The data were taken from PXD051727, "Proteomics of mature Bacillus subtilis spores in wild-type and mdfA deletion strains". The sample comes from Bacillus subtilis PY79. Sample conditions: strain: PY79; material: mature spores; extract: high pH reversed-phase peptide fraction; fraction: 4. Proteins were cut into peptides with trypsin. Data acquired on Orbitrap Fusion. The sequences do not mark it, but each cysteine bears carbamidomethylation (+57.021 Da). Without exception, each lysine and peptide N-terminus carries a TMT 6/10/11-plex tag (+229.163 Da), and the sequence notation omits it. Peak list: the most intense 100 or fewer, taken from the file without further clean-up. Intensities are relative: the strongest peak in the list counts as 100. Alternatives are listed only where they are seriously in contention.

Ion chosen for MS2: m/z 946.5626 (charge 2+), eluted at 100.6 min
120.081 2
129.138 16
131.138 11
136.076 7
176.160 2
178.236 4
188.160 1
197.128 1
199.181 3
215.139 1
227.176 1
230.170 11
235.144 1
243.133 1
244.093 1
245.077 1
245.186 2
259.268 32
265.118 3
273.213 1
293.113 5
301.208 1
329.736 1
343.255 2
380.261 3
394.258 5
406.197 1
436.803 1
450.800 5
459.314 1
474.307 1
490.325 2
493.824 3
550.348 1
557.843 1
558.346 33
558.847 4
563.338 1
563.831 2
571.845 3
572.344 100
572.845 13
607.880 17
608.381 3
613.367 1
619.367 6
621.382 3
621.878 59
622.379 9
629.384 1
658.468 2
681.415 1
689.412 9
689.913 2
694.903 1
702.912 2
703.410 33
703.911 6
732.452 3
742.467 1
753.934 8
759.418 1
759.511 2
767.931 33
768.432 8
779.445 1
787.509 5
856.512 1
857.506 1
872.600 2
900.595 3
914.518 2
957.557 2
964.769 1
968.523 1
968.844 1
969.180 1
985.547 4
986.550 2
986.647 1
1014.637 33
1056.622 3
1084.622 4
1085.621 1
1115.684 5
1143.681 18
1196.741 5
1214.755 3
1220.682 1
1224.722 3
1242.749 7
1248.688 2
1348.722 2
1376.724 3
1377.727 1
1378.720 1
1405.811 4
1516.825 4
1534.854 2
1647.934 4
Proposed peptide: AKELNEVYELLL (prob. 0.99)
Modified residues: only the fixed ones; Chemical formula: C82[13C]8H148N16[15N]2O25; Calculated monoisotopic mass: 1891.1072 Da; Error: +1.8 ppm; Intensity explained: 66%; Taxon: Bacillus subtilis
Peak annotations:
b6(2+)	572.34
b7(2+)	621.88
b8(2+)	703.41
b9(2+)	767.93
b5	1014.64
b6	1143.68
tag reporter	129.14
b6(2+) 13C	572.85
tag reporter	131.14
tag ion	230.17
b7(2+) 13C	622.38
b9(2+) 13C	768.43
imm. Y	136.08
b7	1242.75
b8(2+) 13C	703.91
a6	1115.68
YE internal	293.11
b3	787.51
b10	1647.93
b8	1405.81
YE-CO internal	265.12
b4	900.60
a7	1214.76
b2	658.47
b6-NH3(2+)	563.83
y2	245.19
a3	759.51
a4	872.60
b9	1534.85
b8-NH3(2+)	694.90
b1	301.21
EL-CO internal	215.14
YEL internal	406.20
a1	273.21
EL internal	243.13
NE internal	244.09
b7-NH3(2+)	613.37
b9-NH3(2+)	759.42
y2-H2O	227.18
a5	986.65
b6-H2O(2+)	563.34